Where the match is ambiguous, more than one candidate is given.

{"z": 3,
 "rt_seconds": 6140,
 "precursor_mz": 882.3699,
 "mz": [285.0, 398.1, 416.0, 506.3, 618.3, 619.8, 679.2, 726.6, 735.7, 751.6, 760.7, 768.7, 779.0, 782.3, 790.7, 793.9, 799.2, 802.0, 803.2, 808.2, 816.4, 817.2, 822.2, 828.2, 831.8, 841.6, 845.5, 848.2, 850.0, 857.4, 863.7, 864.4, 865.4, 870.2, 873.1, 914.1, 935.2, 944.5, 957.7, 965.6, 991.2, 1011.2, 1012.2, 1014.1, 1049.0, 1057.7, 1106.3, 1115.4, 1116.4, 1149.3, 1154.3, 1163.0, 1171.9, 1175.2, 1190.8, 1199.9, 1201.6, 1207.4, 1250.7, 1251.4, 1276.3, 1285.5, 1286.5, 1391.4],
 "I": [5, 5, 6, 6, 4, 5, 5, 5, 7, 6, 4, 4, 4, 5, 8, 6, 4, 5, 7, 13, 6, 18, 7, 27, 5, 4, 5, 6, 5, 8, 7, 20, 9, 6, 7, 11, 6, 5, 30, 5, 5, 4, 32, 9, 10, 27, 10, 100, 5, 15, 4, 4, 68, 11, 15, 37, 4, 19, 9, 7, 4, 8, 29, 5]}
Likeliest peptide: SGSAIDSISLHWDTYPSHC(nem)N(deam)TC(nem) - strong
Elemental formula: C113H161N29O41S2; Precursor mass error: +1.2 ppm; Share of listed intensity explained: 66%; Cleavages seen: 15 of 21; Protein: Zymogen granule membrane protein 16 (Zg16, Q8K0C5); Observed mass: 2644.088 Da; Residues whose order the peaks leave open: S1-G2, L10-W12, P16-S17, H18-N20
Interpreted peaks: 828.2: y5+; 1012.2: y7+; 1175.2: y8+; 1276.3: y9+; 1391.4: y10+; 914.1: y13++; 957.7: y14++; 1014.1: y15++; 1057.7: y16++; 1115.4: y17++; 1171.9: y18++; 1207.4: y19++; 1250.7: y20++; 416.0: b5+; 618.3: b7+; 735.7: b14++; 817.2: b15++; 1149.3: b20++; 1199.9: b21++; 1049.0: y16-H2O++; 1106.3: y17-H2O++; 285.0: b4-H2O+; 398.1: b5-H2O+; 808.2: b15-H2O++; 1190.8: b21-H2O++

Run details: Protein digestion was performed with trypsin. Acquisition: CID on Orbitrap Fusion Lumos. Fragment masses are of low resolution, good to about 0.5 m/z.